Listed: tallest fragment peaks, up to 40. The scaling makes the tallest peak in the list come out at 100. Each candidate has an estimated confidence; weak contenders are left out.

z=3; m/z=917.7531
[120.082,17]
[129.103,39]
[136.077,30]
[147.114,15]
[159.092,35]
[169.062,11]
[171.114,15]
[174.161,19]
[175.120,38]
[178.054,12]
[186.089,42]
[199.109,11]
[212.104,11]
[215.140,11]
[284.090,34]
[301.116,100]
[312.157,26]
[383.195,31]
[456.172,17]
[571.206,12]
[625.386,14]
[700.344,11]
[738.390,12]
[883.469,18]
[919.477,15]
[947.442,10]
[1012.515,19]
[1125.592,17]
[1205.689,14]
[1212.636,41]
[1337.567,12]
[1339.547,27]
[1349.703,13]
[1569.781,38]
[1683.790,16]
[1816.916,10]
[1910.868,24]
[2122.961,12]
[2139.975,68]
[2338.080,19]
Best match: GQDLPTPDQDN[Deamidated]GYHSLEEEHSLLR
Confidence in the match: 98%
Precursor error: -1.6 ppm
Intensity explained: 61%
Cleavages seen: 12 of 23
Protein's organism: Homo sapiens
Residues whose order the peaks leave open: G1-Q2, P5-T6, P7-N11, G12-Y13, H20-L23
Peak annotations: 136.077 -> imm(Y), 169.062 -> b(2)-NH3, 171.114 -> PT-CO internal, 175.120 -> y(1), 186.089 -> b(2), 199.109 -> PT internal, 284.090 -> b(3)-NH3, 301.116 -> b(3), 571.206 -> PDQDN[Deamidated] internal, 625.386 -> y(5), 883.469 -> y(7), 1012.515 -> y(8), 1125.592 -> y(9), 1212.636 -> y(10), 1349.703 -> y(11), 1569.781 -> y(13), 1910.868 -> y(16)-NH3, 2122.961 -> y(18)-NH3, 2139.975 -> y(18), 2338.080 -> y(20)

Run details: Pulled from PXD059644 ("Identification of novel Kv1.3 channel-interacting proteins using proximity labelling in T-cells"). This sample is of Homo sapiens origin. Recorded for this sample: strain: Jurkat clone E6-1; material: cells; medium: RPMI-1640 with 10% FBS. Digest: trypsin. Spectra were acquired on Q Exactive. These are deconvoluted peaks, so an ion of higher charge, the precursor included, can appear at its 1+ m/z.